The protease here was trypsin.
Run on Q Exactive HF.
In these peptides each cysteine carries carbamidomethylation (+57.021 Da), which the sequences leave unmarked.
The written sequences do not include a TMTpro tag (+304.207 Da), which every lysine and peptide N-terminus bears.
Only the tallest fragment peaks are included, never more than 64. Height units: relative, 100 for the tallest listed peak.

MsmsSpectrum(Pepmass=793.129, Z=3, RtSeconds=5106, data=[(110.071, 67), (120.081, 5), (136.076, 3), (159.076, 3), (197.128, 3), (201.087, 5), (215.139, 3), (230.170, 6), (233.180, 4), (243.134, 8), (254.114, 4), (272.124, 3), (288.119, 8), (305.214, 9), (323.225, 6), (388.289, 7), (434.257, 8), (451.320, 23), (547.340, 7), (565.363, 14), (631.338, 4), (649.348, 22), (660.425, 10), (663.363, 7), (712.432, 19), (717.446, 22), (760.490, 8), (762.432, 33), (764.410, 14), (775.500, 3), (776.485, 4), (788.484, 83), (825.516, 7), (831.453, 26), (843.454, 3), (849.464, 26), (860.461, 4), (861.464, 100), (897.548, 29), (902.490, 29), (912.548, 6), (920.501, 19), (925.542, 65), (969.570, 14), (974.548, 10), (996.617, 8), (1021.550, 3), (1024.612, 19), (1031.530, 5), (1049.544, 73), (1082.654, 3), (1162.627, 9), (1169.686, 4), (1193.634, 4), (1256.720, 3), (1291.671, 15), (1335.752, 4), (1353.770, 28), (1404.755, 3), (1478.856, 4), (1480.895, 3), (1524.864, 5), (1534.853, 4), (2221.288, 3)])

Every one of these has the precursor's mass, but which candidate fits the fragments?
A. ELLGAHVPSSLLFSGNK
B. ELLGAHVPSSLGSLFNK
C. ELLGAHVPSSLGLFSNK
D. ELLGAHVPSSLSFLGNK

B fits best. Totals of matched b and y ions: 14 for A, 17 for B, 15 for C and 14 for D.

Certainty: 99%
Fragment annotation: y1 (451.320), y2 (565.363), y3 (712.432), y4 (825.516), y5 (912.548), y6 (969.570), y7 (1082.654), y8 (1169.686), y9 (1256.720), y10 (1353.770), b1 (434.257), b2 (547.340), b3 (660.425), b4 (717.446), b5 (788.484), b6 (925.542), b7 (1024.612), y10-H2O (1335.752), b13-H2O (1534.853), a5 (760.490), a6 (897.548), a7 (996.617), VP internal (197.128), PSS-H2O internal (254.114), PSS internal (272.124), Imm-H (110.071), Imm-F (120.081), cleaved tag (305.214)